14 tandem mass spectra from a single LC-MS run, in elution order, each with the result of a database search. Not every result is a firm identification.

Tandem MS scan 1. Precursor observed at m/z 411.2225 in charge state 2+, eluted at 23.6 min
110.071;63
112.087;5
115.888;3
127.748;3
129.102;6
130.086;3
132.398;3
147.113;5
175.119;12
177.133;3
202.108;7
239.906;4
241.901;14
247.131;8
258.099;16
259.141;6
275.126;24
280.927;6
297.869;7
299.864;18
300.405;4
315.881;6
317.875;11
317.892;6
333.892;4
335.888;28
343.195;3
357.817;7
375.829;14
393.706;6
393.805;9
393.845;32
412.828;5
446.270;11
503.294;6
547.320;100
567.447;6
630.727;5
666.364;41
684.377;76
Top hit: HHTAVTR
Match confidence: likely, 65%
Lower-ranked matches: none in contention
Identified fragments: y1 175.119, y4 446.270, y5 547.320, y6 684.377, b2 275.126, y2-NH3 259.141, y6-H2O 666.364, a2 247.131, immonium H 110.071, immonium R-NH3 112.087

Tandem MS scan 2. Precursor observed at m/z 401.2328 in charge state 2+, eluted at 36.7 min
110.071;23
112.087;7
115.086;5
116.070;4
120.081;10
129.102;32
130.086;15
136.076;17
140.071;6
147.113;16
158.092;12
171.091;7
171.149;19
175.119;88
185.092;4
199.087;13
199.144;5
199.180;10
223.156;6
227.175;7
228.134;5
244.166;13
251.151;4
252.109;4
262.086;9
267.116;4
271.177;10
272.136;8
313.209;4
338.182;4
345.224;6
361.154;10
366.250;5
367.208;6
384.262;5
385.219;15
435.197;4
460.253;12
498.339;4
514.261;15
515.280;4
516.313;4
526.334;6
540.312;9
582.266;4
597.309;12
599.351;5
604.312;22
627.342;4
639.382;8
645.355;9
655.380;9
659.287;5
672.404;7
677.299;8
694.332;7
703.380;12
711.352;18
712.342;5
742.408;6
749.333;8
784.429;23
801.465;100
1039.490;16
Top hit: no reliable match

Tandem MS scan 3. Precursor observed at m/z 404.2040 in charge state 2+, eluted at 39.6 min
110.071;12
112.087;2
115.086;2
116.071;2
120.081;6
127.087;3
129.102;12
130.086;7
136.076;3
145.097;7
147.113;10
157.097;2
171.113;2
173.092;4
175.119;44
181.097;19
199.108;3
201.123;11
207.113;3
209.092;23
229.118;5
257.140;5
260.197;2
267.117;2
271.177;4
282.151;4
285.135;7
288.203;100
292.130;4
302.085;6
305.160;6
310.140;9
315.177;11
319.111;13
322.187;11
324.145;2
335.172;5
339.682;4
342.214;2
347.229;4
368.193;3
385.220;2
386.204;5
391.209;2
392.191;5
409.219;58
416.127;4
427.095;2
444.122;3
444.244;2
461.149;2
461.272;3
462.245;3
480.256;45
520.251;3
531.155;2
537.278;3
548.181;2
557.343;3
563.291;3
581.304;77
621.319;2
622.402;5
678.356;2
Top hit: EPTASFR
Match confidence: confident, 98%
Lower-ranked matches: none in contention
Share of listed intensity explained: 51%
Identified fragments: y1 175.119, y2 322.187, y3 409.219, y4 480.256, y5 581.304, y6 678.356, y6++ 339.682, y2-NH3 305.160, y3-H2O 391.209, y3-NH3 392.191, y4-H2O 462.245, y5-H2O 563.291, y5-H2O++ 282.151, b2-H2O 209.092, b3-H2O 310.140, a2 199.108, TA-CO internal 145.097, TA internal 173.092, immonium R-NH3 112.087, immonium F 120.081

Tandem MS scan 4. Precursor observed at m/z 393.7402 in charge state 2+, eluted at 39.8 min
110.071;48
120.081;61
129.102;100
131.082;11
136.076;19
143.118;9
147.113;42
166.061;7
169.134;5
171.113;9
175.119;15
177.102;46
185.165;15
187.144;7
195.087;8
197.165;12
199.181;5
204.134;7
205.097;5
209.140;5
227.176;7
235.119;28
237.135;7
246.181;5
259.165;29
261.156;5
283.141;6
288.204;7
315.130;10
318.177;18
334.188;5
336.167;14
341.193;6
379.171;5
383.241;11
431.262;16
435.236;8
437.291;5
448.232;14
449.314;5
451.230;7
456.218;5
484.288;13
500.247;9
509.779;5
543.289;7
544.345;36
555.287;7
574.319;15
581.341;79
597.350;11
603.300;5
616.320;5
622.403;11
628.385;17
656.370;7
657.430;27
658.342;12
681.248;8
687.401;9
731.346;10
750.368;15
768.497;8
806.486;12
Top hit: unassigned

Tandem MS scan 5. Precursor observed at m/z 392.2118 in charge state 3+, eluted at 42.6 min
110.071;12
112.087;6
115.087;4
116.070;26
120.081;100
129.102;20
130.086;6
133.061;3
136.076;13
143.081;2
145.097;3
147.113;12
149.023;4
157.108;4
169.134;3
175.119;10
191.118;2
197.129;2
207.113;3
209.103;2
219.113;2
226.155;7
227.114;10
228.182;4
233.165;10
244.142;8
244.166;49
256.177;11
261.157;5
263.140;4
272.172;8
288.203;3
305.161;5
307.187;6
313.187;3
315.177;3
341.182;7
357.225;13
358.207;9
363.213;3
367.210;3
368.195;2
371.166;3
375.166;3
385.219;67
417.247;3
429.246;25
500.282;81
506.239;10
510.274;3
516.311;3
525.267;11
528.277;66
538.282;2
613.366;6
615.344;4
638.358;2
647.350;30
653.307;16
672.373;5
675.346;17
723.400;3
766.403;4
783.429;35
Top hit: no confident match

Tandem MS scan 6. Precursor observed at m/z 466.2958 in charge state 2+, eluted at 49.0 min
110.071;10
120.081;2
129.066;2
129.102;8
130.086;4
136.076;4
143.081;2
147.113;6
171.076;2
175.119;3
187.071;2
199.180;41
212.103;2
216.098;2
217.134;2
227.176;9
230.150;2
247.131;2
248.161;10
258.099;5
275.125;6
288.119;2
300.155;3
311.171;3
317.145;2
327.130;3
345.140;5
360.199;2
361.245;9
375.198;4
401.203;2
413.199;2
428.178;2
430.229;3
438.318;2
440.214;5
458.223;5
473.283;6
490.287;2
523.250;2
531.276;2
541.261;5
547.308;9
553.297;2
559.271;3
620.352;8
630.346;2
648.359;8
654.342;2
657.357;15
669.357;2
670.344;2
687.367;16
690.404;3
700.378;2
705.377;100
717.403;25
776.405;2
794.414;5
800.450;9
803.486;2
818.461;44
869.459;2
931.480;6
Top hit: KLSLETLK
Match confidence: unlikely, 35%
Lower-ranked matches: KISLETIK, unlikely, 35%
These differ only by I and L, which have the same mass.
Identified fragments (top candidate): y1 147.113, y3 361.245, y4 490.287, y6 690.404, y7 803.486, y1-H2O 129.102, y1-NH3 130.086
Further peaks fit a co-eluting peptide: ILGTGELTK (2+), giving b2 227.176, y2 248.161, y5 547.308, y6 648.359, y7 705.377, y8 818.461

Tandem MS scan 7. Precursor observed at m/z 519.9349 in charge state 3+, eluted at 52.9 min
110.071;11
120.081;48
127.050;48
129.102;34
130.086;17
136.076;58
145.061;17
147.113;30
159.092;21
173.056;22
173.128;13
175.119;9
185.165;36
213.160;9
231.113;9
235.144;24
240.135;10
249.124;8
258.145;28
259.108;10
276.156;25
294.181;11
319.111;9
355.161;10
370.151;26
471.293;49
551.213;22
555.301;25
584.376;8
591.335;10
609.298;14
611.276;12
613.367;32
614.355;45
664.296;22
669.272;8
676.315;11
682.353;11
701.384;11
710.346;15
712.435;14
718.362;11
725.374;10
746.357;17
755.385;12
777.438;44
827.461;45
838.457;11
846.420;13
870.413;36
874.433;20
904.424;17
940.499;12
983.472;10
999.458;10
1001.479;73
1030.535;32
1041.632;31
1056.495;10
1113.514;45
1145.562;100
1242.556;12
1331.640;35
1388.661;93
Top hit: SLSHEGVFSPEQLK
Match confidence: probable, 90%
Lower-ranked matches: none in contention
Share of listed intensity explained: 16%
Identified fragments: y1 147.113, y5 614.355, y6 701.384, b6 611.276, b7 710.346, y1-H2O 129.102, y1-NH3 130.086, a2 173.128, a7 682.353, immonium H 110.071, immonium F 120.081
Further peaks fit a co-eluting peptide: GDGWDRPILC(cam)DEK (3+), giving b2 173.056, y2 276.156, y4 551.213, y5 664.296, y7 874.433, y8 1030.535, y9 1145.562, y10 1331.640, y11 1388.661

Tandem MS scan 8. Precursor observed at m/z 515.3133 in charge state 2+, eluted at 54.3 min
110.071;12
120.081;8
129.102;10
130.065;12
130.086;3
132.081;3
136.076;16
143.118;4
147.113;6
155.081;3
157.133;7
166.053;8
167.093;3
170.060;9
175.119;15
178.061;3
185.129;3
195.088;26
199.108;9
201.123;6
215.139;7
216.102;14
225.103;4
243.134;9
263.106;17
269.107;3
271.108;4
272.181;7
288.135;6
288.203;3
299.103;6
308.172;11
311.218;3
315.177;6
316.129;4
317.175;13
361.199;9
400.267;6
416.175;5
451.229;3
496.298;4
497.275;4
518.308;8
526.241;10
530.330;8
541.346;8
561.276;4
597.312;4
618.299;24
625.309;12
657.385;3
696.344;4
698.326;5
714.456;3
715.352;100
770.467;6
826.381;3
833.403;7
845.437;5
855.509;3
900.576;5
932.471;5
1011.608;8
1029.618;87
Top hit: ELLRPVFR
Match confidence: possible, 60%
Lower-ranked matches: none in contention
Identified fragments: y1 175.119, y4 518.308, y7 900.576, b2 243.134, b7 855.509, y5-NH3 657.385, y6-NH3 770.467, a2 215.139, p 1029.618, immonium F 120.081

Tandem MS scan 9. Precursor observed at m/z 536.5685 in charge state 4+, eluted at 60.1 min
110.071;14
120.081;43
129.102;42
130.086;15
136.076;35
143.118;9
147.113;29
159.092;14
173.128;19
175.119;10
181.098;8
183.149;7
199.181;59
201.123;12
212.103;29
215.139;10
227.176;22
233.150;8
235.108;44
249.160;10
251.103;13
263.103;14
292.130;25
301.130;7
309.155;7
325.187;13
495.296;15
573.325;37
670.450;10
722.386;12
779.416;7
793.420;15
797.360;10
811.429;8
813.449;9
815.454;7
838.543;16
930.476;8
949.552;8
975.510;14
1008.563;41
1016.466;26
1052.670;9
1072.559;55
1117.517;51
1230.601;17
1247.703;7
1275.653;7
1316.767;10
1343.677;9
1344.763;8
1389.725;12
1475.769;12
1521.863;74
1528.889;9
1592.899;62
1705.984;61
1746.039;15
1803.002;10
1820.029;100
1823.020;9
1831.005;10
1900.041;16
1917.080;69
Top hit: ILPNLAPRPLKDELPEVTK
Match confidence: confident, 98%
Lower-ranked matches: none in contention
Share of listed intensity explained: 49%
Identified fragments: y1 147.113, y5 573.325, y7 815.454, y8 930.476, y13 1521.863, y14 1592.899, y15 1705.984, y16 1820.029, y17 1917.080, b2 227.176, y1-H2O 129.102, y1-NH3 130.086, y16-NH3 1803.002, y17-NH3 1900.041, a2 199.181, VT-CO internal 173.128, VT internal 201.123, PN internal 212.103, LPN internal 325.187

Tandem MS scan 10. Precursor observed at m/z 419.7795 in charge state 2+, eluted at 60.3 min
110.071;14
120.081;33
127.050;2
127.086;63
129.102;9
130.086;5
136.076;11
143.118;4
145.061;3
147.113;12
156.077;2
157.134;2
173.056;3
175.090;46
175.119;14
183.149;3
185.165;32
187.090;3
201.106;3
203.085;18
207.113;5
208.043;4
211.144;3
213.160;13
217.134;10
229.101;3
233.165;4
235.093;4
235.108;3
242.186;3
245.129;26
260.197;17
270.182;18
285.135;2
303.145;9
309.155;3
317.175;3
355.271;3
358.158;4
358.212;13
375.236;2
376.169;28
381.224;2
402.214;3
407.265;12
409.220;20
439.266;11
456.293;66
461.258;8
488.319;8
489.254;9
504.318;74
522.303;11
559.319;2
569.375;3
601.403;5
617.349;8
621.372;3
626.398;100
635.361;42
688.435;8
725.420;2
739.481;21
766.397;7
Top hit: VLGIPLAR
Match confidence: probable, 85%
Lower-ranked matches: none in contention
Share of listed intensity explained: 32%
Identified fragments: y1 175.119, y4 456.293, y5 569.375, y6 626.398, y7 739.481, b2 213.160, b3 270.182, y4-NH3 439.266, a2 185.165, a3 242.186

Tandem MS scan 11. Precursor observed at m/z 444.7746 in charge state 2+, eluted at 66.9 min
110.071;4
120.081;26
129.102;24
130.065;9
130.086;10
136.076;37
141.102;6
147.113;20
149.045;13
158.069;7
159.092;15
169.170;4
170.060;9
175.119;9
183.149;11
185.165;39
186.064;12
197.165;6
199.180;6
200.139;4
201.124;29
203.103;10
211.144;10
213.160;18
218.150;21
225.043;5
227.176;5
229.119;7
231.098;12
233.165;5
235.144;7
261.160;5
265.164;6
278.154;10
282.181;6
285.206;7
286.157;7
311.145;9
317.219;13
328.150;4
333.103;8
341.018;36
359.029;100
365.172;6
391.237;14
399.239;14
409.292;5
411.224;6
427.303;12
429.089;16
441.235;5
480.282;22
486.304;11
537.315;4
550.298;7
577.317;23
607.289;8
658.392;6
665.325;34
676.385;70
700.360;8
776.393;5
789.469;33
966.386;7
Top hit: VLVWLMK
Match confidence: probable, 95%
Lower-ranked matches: none in contention
Share of listed intensity explained: 31%
Identified fragments: y1 147.113, y2 278.154, y3 391.237, y4 577.317, y5 676.385, y6 789.469, b2 213.160, y1-H2O 129.102, y1-NH3 130.086, a2 185.165, LVW internal 399.239, immonium W 159.092

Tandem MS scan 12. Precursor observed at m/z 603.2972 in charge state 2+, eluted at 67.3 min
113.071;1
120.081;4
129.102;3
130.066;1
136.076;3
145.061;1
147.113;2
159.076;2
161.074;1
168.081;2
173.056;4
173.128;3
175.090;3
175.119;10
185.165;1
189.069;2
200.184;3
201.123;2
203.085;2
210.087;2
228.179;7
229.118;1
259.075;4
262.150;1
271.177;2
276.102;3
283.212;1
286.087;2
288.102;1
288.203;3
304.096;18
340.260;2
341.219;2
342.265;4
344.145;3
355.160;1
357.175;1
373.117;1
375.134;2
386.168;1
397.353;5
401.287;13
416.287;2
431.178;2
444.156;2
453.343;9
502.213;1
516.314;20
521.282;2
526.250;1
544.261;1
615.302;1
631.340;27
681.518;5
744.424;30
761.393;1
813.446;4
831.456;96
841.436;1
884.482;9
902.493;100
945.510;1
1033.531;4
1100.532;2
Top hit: DGMASLDDLIR
Match confidence: confident, 99%
Lower-ranked matches: none in contention
Share of listed intensity explained: 82%
Identified fragments: y1 175.119, y2 288.203, y3 401.287, y4 516.314, y5 631.340, y6 744.424, y7 831.456, y8 902.493, y9 1033.531, b2 173.056, b3 304.096, b4 375.134, y2-NH3 271.177, y7-H2O 813.446, y8-H2O 884.482, b3-H2O 286.087, b5-H2O 444.156, a2 145.061, a3 276.102, AS internal 159.076, GM-CO internal 161.074, SL-CO internal 173.128, MA-CO internal 175.090, GM internal 189.069, SL internal 201.123, MA internal 203.085, LD internal 229.118, LDD internal 344.145, SLDD internal 431.178

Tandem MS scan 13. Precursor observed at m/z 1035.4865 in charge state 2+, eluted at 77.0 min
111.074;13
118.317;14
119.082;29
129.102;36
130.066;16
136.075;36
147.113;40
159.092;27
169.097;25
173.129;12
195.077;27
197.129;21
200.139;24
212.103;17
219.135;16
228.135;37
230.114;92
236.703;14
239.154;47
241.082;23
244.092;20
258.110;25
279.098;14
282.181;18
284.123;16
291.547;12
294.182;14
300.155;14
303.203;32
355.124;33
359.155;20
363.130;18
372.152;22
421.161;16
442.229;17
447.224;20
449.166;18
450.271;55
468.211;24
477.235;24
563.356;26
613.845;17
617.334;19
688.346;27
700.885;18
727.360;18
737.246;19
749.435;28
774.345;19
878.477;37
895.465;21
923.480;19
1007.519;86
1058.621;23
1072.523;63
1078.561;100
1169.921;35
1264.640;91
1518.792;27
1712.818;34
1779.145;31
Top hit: TQEGFDQWAEEWIFGVK
Match confidence: confident, 99%
Lower-ranked matches: none in contention
Share of listed intensity explained: 40%
Identified fragments: y1 147.113, y3 303.203, y4 450.271, y5 563.356, y6 749.435, y7 878.477, y8 1007.519, y9 1078.561, y10 1264.640, b2 230.114, b3 359.155, y1-H2O 129.102, b2-H2O 212.103, EGFD internal 449.166, immonium W 159.092

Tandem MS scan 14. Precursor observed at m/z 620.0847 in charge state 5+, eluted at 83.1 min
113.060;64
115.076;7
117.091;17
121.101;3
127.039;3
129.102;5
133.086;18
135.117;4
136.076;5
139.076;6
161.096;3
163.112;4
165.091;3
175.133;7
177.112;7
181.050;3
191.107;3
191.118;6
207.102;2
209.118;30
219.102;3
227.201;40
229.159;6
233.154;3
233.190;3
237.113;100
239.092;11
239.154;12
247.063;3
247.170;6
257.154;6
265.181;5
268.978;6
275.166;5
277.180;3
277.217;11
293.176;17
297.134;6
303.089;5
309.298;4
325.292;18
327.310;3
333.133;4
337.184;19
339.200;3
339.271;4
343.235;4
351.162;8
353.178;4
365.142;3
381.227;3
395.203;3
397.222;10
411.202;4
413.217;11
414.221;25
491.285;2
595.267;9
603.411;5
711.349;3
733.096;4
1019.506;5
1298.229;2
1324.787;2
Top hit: unassigned

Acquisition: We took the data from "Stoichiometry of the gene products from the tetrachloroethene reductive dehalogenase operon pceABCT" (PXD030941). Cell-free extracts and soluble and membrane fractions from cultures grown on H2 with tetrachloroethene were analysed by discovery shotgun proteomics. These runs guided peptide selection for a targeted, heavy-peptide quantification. Protein cleavage by trypsin. Recorded on Orbitrap Exploris 480.